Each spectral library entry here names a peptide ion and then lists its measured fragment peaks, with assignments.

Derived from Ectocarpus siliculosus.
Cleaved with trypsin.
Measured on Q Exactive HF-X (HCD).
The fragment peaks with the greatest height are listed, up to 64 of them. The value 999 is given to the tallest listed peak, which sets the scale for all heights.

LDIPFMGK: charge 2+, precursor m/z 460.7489
67.06	29	?
69.07	38	?
70.07	127	immonium P
72.08	44	?
81.07	252	?
84.08	206	immonium K-NH3
86.10	999	immonium L/I
95.09	55	?
102.09	95	?
114.57	94	?
120.08	66	immonium F
123.12	809	?
129.10	73	y1-H2O
130.09	30	y1-NH3
136.08	36	?
143.09	429	?
145.05	185	?
147.11	100	y1
156.10	51	?
159.07	33	?
162.08	55	?
166.16	69	?
183.11	55	?
184.13	244	?
190.12	34	?
201.12	206	a2
202.11	966	?
204.13	95	y2
215.12	50	?
216.12	179	?
217.48	30	?
227.14	80	?
228.12	55	?
229.12	254	b2
243.15	59	?
245.13	112	?
245.15	134	?
250.15	32	?
260.20	61	?
264.67	36	?
284.19	191	?
284.52	59	?
284.68	313	?
290.15	52	y5++
324.22	67	?
325.72	79	?
327.23	36	?
335.17	160	y3
346.15	59	?
367.26	54	?
376.17	54	int PFM
378.91	28	?
379.25	29	?
384.74	89	?
385.24	29	?
425.78	35	?
426.27	47	?
482.24	59	y4
485.29	161	?
526.32	32	?
528.33	34	?
567.37	28	?
579.30	344	y5
692.38	48	y6
Est. probability: 0.99

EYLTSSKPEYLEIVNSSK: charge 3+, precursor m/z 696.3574
147.11	118	y1
175.12	78	?
185.17	52	?
187.14	86	int LT-CO
197.13	72	int LT-H2O
198.12	98	?
201.09	52	?
201.12	58	?
202.09	91	?
202.11	76	?
215.14	202	int LT
216.13	352	y2-H2O
220.10	57	?
227.10	93	int PE
234.15	94	y2
243.13	84	int LE
247.11	338	?
249.16	74	?
258.11	53	?
265.12	999	a2
275.10	129	b2-H2O
293.11	440	b2
303.17	110	y3-H2O
321.18	137	y3
360.19	52	?
388.19	118	b3-H2O
390.16	92	int PEY
404.21	59	int TSSK
406.20	66	b3
418.20	51	y4-NH3
435.22	313	y4
489.24	153	b4-H2O
534.29	370	y5
558.25	52	?
631.34	51	?
632.29	81	?
639.83	109	y11++
647.37	335	y6
692.32	63	?
703.88	109	y12++
704.38	115	y12++ 13C
745.38	72	int PEYLEI
747.40	60	y13++
747.89	50	?
758.41	55	?
776.42	439	y7
790.91	174	y14++
793.38	81	?
818.44	52	?
832.44	51	?
832.93	56	y15-NH3++
841.44	367	y15++
889.49	196	y8
897.98	180	y16++
906.46	65	b8
918.41	53	?
919.44	56	?
1017.49	78	b9-H2O
1035.50	53	b9
1052.56	101	y9
1148.59	52	?
1181.59	77	?
1261.65	55	?
1278.66	655	y11
Est. probability: 0.99

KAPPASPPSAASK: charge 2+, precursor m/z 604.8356
84.08	51	immonium K-NH3
101.11	19	a1
124.04	11	?
129.10	112	y1-H2O
130.09	20	y1-NH3
141.10	24	int AP-CO
147.11	48	y1
150.06	29	?
151.06	32	?
157.10	40	int SP-CO
167.08	15	int SP-H2O
168.07	15	?
169.10	37	int AP
181.13	20	?
182.13	21	b2-H2O
185.09	45	int SP
195.11	11	int PP
200.14	19	b2
214.05	83	?
234.15	40	y2
249.09	65	?
256.13	10	int PAS
266.15	16	int APP
297.19	11	b3
300.12	12	?
302.28	10	?
305.18	12	y3
353.18	28	int PPAS
363.69	10	y8-H2O++
364.12	29	?
373.21	81	?
447.74	10	y10-H2O++
451.15	10	?
456.74	115	y10++
460.24	15	?
496.27	31	y11-H2O++
505.27	999	y11++
522.75	12	?
551.26	22	?
552.31	11	b6
554.74	10	?
557.29	88	?
564.27	12	?
573.27	45	?
617.22	11	?
657.35	68	y7
658.35	41	?
744.39	31	y8
759.39	32	?
776.39	17	?
815.43	26	y9
846.42	48	?
863.42	15	?
912.48	112	y10
943.43	11	?
961.45	155	?
1009.53	61	y11
1010.52	21	?
1080.57	18	y12
Est. probability: 0.99